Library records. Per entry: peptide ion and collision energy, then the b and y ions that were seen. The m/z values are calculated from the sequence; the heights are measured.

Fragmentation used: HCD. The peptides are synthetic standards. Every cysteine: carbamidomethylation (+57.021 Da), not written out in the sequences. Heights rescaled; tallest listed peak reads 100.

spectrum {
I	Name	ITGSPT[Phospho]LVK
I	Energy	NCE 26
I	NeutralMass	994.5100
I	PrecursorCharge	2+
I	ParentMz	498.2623
|#|Product m/z|INTENSITY|Annotation|
|---|---|---|---|
|1|147.113|6|y1|
|2|215.139|50|b2|
|3|246.181|2|y2|
|4|359.193|3|b4|
|5|359.265|3|y3|
|6|441.720|9|y8^2|
|7|637.332|10|y5|
|8|724.364|8|y6|
|9|781.386|100|y7|
|10|882.433|78|y8|
}

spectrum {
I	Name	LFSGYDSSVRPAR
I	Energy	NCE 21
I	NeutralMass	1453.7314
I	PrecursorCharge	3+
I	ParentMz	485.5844
|#|Product m/z|INTENSITY|Annotation|
|---|---|---|---|
|1|261.160|11|b2|
|2|348.192|1|b3|
|3|386.725|2|y7^2|
|4|444.238|1|y8^2|
|5|525.770|2|y9^2|
|6|554.281|9|y10^2|
|7|597.797|100|y11^2|
|8|671.331|15|y12^2|
}

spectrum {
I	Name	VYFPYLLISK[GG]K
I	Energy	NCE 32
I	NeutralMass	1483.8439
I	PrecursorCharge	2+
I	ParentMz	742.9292
|#|Product m/z|INTENSITY|Annotation|
|---|---|---|---|
|1|147.113|3|y1|
|2|263.139|80|b2|
|3|389.251|9|y2|
|4|410.207|6|b3|
|5|476.283|34|y3|
|6|489.803|1|y7^2|
|7|507.260|1|b4|
|8|538.329|39|y8^2|
|9|589.367|32|y4|
|10|611.863|29|y9^2|
|11|702.451|37|y5|
|12|783.408|1|b6|
|13|815.535|29|y6|
|14|978.598|22|y7|
|15|1075.651|100|y8|
|16|1222.719|22|y9|
|17|1385.783|2|y10|
}

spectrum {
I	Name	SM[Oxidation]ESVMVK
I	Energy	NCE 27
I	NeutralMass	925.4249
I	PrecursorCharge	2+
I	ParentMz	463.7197
|#|Product m/z|INTENSITY|Annotation|
|---|---|---|---|
|1|147.113|25|y1|
|2|235.075|32|b2|
|3|246.181|14|y2|
|4|364.117|8|b3|
|5|377.222|14|y3|
|6|420.204|17|y7^2|
|7|451.149|2|b4|
|8|476.290|8|y4|
|9|550.218|3|b5|
|10|563.322|31|y5|
|11|681.258|3|b6|
|12|692.365|100|y6|
|13|839.400|3|y7|
}

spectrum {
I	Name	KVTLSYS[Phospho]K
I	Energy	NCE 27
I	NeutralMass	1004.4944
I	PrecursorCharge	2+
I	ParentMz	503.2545
|#|Product m/z|INTENSITY|Annotation|
|---|---|---|---|
|1|147.113|28|y1|
|2|228.171|83|b2|
|3|314.111|6|y2|
|4|329.218|17|b3|
|5|442.302|28|b4|
|6|529.334|17|b5|
|7|564.207|22|y4|
|8|677.291|11|y5|
|9|692.398|17|b6|
|10|778.338|100|y6|
|11|859.396|6|b7|
|12|877.407|39|y7|
}

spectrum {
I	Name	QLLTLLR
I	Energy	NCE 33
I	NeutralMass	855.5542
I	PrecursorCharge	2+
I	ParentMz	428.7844
|#|Product m/z|INTENSITY|Annotation|
|---|---|---|---|
|1|175.119|29|y1|
|2|242.150|6|b2|
|3|288.203|20|y2|
|4|308.213|1|y5^2|
|5|355.234|3|b3|
|6|401.287|37|y3|
|7|502.335|89|y4|
|8|615.419|100|y5|
|9|728.503|10|y6|
}